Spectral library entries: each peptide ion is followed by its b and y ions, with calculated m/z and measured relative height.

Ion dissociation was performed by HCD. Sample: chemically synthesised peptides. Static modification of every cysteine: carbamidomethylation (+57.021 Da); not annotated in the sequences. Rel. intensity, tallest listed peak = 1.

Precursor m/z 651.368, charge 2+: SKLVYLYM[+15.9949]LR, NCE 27
175.119 ... 0.042 y1; 216.134 ... 0.776 b2; 288.203 ... 0.029 y2; 329.218 ... 0.430 b3; 428.287 ... 0.463 b4; 435.238 ... 0.066 y3; 437.728 ... 0.016 y6²⁺; 543.804 ... 0.008 y8²⁺; 591.350 ... 0.129 b5; 598.302 ... 0.322 y4;
607.852 ... 0.085 y9²⁺; 704.434 ... 0.109 b6; 711.386 ... 0.337 y5; 867.497 ... 0.024 b7; 874.449 ... 1.000 y6; 973.518 ... 0.591 y7; 1014.533 ... 0.011 b8; 1086.602 ... 0.569 y8; 1127.617 ... 0.009 b9

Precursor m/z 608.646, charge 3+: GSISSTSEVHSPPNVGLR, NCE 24
145.061 ... 0.019 b2; 175.119 ... 0.019 y1; 258.145 ... 0.031 b3; 345.177 ... 0.060 b4; 345.224 ... 0.008 y3; 376.724 ... 0.010 y7²⁺; 488.770 ... 0.025 y9²⁺; 538.304 ... 0.010 y10²⁺; 602.825 ... 0.022 y11²⁺; 646.341 ... 0.075 y12²⁺;
696.865 ... 0.156 y13²⁺; 740.381 ... 0.405 y14²⁺; 752.441 ... 0.087 y7; 783.897 ... 1.000 y15²⁺; 839.473 ... 0.053 y8; 840.439 ... 0.105 y16²⁺; 976.532 ... 0.033 y9

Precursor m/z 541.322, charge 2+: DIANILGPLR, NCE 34
175.119 ... 0.099 y1; 229.118 ... 0.610 b2; 278.184 ... 0.003 y5²⁺; 288.203 ... 0.006 y2; 300.155 ... 0.211 b3; 334.726 ... 0.008 y6²⁺; 385.256 ... 0.140 y3; 391.748 ... 0.002 y7²⁺; 414.198 ... 0.343 b4; 442.277 ... 0.948 y4;
527.282 ... 0.172 b5; 555.361 ... 1.000 y5; 640.366 ... 0.011 b6; 668.445 ... 0.194 y6; 697.388 ... 0.003 b7; 782.488 ... 0.276 y7; 853.525 ... 0.438 y8

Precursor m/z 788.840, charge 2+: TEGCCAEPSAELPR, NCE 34
175.119 ... 0.109 y1; 231.098 ... 0.132 b2; 272.172 ... 0.166 y2; 288.119 ... 0.079 b3; 385.214 ... 0.184 y7²⁺; 385.256 ... 0.105 y3; 448.150 ... 0.027 b4; 514.298 ... 0.030 y4; 672.367 ... 0.043 y6; 769.420 ... 1.000 y7;
898.463 ... 0.240 y8; 969.500 ... 0.234 y9; 1129.531 ... 0.187 y10; 1289.561 ... 0.031 y11; 1346.583 ... 0.116 y12